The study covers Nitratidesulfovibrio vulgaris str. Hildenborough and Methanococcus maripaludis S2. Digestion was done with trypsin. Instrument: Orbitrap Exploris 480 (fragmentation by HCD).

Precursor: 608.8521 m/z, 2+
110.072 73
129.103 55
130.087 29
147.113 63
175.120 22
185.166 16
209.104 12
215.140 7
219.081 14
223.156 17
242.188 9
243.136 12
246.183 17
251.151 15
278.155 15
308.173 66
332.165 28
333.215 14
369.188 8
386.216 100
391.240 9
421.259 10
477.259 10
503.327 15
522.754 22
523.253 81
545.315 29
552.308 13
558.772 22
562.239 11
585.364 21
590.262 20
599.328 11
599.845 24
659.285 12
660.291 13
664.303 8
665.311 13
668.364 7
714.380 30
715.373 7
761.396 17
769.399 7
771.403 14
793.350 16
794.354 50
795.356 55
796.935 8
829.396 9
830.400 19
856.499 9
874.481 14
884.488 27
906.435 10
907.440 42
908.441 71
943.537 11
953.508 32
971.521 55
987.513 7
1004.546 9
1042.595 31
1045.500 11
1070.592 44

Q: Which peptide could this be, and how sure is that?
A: IVERTDGLSVK (near certain)

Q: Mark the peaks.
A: 129.103 (y1-H2O), 130.087 (y1-NH3), 147.113 (y1), 185.166 (a2), 246.183 (y2), 333.215 (y3), 477.259 (b9-H2O^2+), 503.327 (y5), 552.308 (y10^2+), 599.845 (p-H2O^2+), 714.380 (b6), 771.403 (b7), 856.499 (a8), 884.488 (b8), 953.508 (b9-H2O), 971.521 (b9), 987.513 (y9-NH3), 1004.546 (y9), 1042.595 (a10), 1070.592 (b10)
Looks chimeric with: VAHIEYDPNR [z=2] - 175.120 (y1), 308.173 (b3), 386.216 (y3), 421.259 (b4), 793.350 (y6), 906.435 (y7)